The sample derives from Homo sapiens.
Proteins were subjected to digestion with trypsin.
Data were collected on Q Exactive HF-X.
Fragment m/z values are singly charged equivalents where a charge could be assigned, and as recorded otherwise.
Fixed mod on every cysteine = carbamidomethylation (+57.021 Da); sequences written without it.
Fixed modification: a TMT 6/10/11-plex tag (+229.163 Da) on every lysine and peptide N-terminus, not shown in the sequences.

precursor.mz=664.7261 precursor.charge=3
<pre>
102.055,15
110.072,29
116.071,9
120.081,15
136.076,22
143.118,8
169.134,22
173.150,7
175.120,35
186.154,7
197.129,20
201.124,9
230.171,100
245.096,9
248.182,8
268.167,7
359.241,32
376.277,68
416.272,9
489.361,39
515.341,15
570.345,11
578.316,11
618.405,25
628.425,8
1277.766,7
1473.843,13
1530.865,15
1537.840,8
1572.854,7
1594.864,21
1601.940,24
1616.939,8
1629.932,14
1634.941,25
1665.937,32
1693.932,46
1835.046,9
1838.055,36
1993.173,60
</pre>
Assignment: FSNISAAKAVADAIR - strong
PTMs: only the fixed ones
Elemental formula: C83[13C]8H152N22[15N]2O25
Calculated monoisotopic mass: 1991.1570 Da
Precursor mass error: -0.2 ppm
Share of listed intensity explained: 23%
Bonds covered: 4 of 14
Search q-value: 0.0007
Source protein: T-complex protein 1 subunit delta (CCT4, P50991)
Position in protein: 35-49
Neutral mass: 1991.156 Da
Order not fixed by the main ion series: F1-N3, I4-K8, A9-D12, A13-I14
Peak assignments: 230.17 [intact tag] | 175.12 [y1+] | 359.24 [y3+] | 120.08 [immonium F] | 578.32 [b3+] | 1277.77 [b8+]